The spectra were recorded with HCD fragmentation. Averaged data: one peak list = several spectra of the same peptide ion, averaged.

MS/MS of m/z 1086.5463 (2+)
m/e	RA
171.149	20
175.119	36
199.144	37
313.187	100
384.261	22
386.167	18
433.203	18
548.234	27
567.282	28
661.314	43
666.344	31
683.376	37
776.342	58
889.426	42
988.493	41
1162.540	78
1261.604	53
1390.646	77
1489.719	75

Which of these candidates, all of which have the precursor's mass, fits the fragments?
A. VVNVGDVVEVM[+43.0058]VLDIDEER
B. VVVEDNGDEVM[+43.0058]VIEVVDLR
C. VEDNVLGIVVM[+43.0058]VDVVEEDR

It is A, VVNVGDVVEVM[+43.0058]VLDIDEER.

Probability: 0.99
Fragment matches: {"313.187": "b(3)+", "1162.540": "y(9)+", "1390.646": "y(11)+", "1489.719": "y(12)+", "776.342": "y(6)+", "1261.604": "y(10)+", "661.314": "y(5)+", "889.426": "y(7)+", "988.493": "y(8)+", "199.144": "b(2)+", "683.376": "b(7)+", "175.119": "y(1)+", "666.344": "b(7)-NH3+", "567.282": "b(6)-NH3+", "548.234": "y(4)+", "171.149": "a(2)+", "433.203": "y(3)+", "386.167": "int NVGD"}